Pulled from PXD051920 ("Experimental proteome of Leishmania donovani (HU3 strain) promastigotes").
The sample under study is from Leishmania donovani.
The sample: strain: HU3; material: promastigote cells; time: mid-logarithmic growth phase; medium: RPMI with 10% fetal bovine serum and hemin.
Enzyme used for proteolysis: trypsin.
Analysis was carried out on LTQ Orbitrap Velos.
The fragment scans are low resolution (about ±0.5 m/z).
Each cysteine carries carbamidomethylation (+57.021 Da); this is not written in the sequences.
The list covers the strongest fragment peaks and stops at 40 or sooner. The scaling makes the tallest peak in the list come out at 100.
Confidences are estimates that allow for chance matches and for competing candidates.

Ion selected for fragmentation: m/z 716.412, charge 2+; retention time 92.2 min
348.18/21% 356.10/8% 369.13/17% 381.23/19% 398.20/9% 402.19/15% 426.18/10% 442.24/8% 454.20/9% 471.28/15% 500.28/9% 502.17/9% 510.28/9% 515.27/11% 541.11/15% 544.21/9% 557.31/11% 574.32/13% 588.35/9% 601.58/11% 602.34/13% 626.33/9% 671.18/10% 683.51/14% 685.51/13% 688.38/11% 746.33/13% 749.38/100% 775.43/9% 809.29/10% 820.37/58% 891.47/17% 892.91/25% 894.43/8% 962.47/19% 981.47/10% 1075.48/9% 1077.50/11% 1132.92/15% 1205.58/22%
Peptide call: LAGLDAAAPIHQVR
Reliability: 90%
Modified residues: none
Share of listed intensity explained: 38%
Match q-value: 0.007
Stretches of unproven order: L1-L4, P9-H11, Q12-R14
Annotation: y3 (402.19), y6 (749.38), y7 (820.37), y8 (891.47), y9 (962.47), y10 (1077.50), b6 (541.11), a5 (442.24)